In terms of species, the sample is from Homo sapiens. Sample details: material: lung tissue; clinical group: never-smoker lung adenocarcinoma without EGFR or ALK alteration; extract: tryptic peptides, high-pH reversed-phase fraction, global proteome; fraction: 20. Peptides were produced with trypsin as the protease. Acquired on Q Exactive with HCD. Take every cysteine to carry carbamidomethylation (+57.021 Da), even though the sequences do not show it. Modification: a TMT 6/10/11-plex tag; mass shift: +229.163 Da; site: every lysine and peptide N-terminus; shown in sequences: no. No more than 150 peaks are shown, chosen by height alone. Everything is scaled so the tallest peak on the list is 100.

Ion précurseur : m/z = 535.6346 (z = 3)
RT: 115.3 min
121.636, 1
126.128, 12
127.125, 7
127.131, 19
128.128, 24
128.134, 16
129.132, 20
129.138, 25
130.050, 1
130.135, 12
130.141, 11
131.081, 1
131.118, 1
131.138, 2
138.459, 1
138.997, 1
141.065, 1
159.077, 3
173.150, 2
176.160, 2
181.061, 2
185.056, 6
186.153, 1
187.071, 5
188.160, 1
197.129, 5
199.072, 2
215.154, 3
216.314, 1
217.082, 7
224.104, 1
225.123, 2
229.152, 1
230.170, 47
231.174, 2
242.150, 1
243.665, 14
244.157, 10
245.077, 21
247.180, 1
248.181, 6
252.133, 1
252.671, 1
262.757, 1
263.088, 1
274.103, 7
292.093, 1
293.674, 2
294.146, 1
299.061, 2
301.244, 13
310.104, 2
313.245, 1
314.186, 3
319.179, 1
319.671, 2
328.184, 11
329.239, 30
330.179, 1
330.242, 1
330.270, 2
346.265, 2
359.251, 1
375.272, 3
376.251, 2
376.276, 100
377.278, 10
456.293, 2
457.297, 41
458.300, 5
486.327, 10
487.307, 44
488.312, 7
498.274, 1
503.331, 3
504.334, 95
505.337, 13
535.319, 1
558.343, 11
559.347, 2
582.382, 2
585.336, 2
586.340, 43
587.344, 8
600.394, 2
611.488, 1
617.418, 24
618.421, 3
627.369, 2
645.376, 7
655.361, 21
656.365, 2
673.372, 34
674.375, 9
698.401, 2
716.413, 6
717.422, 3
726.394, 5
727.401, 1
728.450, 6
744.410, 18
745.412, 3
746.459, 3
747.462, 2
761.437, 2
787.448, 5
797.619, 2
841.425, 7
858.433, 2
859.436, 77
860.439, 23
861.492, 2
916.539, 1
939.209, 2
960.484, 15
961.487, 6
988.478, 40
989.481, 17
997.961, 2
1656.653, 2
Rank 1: VQESADELQK [0.99]
Molecular formula: C63[13C]8H119N15[15N]2O24
Share of listed intensity explained: 89%
Backbone bonds with an ion: 9 of 9
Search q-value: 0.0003
Organism: Homo sapiens
Identified fragments: 126.13 -> reporter ion; 127.13 -> reporter ion; 127.13 -> reporter ion; 128.13 -> reporter ion; 128.13 -> reporter ion; 129.13 -> reporter ion; 129.14 -> reporter ion; 130.14 -> reporter ion; 130.14 -> reporter ion; 131.08 -> int. SA-28; 131.14 -> reporter ion; 141.07 -> int. SA-18; 159.08 -> int. SA; 187.07 -> int. AD; 199.07 -> int. ES-18; 217.08 -> int. ES; 230.17 -> intact tag; 231.17 -> intact tag+i; 242.15 -> int. LQ; 244.16 -> y2-17^2; 245.08 -> int. DE; 252.67 -> y2^2; 274.10 -> int. SAD; 301.24 -> a1; 329.24 -> b1; 330.24 -> b1+i; 359.25 -> y1-17; 376.28 -> y1; 377.28 -> y1+i; 457.30 -> b2; 458.30 -> b2+i; 486.33 -> y2-18; 487.31 -> y2-17; 488.31 -> y2-17+i; 504.33 -> y2; 505.34 -> y2+i; 558.34 -> a3; 559.35 -> a3+i; 586.34 -> b3; 587.34 -> b3+i; 600.39 -> y3-17; 617.42 -> y3; 618.42 -> y3+i; 645.38 -> a4; 655.36 -> b4-18; 656.37 -> b4-18+i; 673.37 -> b4; 674.38 -> b4+i; 716.41 -> a5; 717.42 -> a5+i; 726.39 -> b5-18; 727.40 -> b5-18+i; 728.45 -> y4-18; 744.41 -> b5; 745.41 -> b5+i; 746.46 -> y4; 747.46 -> y4+i; 841.43 -> b6-18; 859.44 -> b6; 860.44 -> b6+i; 861.49 -> y5; 960.48 -> a7; 961.49 -> a7+i; 988.48 -> b7; 989.48 -> b7+i